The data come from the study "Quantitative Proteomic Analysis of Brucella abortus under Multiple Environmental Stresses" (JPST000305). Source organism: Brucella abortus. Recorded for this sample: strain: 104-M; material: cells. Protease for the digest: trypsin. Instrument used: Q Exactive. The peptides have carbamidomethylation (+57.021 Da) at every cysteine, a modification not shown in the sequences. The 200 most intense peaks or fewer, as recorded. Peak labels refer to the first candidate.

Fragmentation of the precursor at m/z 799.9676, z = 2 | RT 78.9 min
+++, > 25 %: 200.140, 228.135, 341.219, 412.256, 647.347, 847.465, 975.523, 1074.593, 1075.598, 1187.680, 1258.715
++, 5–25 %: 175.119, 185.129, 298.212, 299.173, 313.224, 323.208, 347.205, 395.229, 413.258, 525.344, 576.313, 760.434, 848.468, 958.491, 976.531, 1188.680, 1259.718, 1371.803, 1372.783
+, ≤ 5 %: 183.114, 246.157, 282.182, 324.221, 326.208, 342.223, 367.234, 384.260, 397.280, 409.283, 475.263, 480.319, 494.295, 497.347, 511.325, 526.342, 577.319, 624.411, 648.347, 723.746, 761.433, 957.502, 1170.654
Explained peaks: 175.119 = y1; 185.129 = int. LA; 200.140 = a2; 228.135 = b2; 246.157 = y2; 298.212 = int. LLA; 313.224 = a3; 323.208 = b3-18; 341.219 = b3; 342.223 = b3 13C; 347.205 = y3; 384.260 = a4; 395.229 = b4-17; 397.280 = int. LAIV; 412.256 = b4; 413.258 = b4 13C; 475.263 = y4; 497.347 = a5; 525.344 = b5; 576.313 = y5; 577.319 = y5 13C; 624.411 = b6; 647.347 = y6; 648.347 = y6 13C; 760.434 = y7; 761.433 = y7 13C; 847.465 = y8; 848.468 = y8 13C; 958.491 = y9-17; 975.523 = y9; 976.531 = y9 13C; 1074.593 = y10; 1075.598 = y10 13C; 1170.654 = y11-17; 1187.680 = y11; 1188.680 = y11 13C; 1258.715 = y12; 1259.718 = y12 13C; 1371.803 = y13
Putative peptide: NLLAIVQSIATQTAR [confident, 99%]
PTMs: none | Chemical formula: C69H123N21O22 | Theoretical neutral mass: 1597.9152 Da | Error: +3.4 ppm | Bonds covered: 13 of 14 | Protein's organism: Brucella abortus | Residues the ladder does not order: N1-L2